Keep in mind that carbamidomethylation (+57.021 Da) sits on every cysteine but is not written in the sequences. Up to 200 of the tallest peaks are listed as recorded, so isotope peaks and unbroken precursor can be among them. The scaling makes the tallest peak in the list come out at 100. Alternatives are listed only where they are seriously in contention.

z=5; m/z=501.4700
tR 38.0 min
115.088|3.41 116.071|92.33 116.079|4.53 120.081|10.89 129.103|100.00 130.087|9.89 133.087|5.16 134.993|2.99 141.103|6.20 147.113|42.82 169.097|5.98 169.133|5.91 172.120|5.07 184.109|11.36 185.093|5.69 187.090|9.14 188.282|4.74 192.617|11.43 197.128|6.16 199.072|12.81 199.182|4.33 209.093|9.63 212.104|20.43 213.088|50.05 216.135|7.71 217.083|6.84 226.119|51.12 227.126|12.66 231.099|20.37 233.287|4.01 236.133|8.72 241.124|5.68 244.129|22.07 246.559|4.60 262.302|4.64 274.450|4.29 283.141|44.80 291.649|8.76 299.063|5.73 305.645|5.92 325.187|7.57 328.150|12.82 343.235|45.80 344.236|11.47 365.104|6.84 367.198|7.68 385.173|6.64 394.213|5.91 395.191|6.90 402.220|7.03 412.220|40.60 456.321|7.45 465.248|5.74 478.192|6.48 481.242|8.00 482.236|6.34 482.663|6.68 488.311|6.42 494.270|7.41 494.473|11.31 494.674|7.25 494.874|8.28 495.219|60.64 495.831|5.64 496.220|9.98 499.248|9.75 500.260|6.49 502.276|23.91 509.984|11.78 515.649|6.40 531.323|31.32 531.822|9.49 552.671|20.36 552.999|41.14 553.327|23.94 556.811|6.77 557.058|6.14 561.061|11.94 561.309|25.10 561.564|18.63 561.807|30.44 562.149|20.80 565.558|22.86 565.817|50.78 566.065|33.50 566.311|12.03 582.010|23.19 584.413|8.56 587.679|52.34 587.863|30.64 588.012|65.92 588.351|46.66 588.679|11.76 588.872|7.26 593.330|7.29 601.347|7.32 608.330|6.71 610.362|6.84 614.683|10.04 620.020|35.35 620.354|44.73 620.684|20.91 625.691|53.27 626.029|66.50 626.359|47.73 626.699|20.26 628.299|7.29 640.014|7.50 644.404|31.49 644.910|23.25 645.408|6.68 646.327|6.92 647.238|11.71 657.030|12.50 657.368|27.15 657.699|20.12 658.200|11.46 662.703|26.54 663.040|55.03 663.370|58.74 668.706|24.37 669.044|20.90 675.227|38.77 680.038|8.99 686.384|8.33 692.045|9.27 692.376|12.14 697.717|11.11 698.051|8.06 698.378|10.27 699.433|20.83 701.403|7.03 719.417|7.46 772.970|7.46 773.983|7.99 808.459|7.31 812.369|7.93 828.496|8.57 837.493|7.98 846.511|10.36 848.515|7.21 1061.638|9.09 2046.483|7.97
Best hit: DKPASEN(+0.98)SEEKLISKFDKLPVK
Reliability: 98%
Calculated monoisotopic mass: 2502.3217 Da | Bond coverage: 15 of 21 | From protein: AT-rich interactive domain-containing protein 1A (ARID1A, O14497) | Species: Homo sapiens | Neutral mass: 2502.314 Da
Identified fragments:
120.08: F immonium
129.10: y1-H2O
130.09: y1-NH3
147.11: y1
172.12: y3²⁺
216.14: a2
226.12: b2-H2O
241.12: b5-H2O²⁺
244.13: b2
305.65: b6-H2O²⁺
343.24: y3
344.24: y3 13C
385.17: internal PASE
394.21: b4-H2O
395.19: b4-NH3
412.22: b4
456.32: y4
481.24: b5-H2O
499.25: b5
515.65: y13³⁺
531.32: y9²⁺
531.82: y9²⁺ 13C
584.41: y5
587.68: y15³⁺
587.86: y10²⁺
588.01: y15³⁺ 13C
588.35: y15³⁺ 13C2
628.30: b6
644.40: y11²⁺
644.91: y11²⁺ 13C
645.41: y11²⁺ 13C2
772.97: y13²⁺
828.50: y7-H2O
837.49: y14²⁺
846.51: y7
1061.64: y9

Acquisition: The origin of the sample is Homo sapiens. The peptides result from digestion with trypsin. Note that fragmentation was by HCD.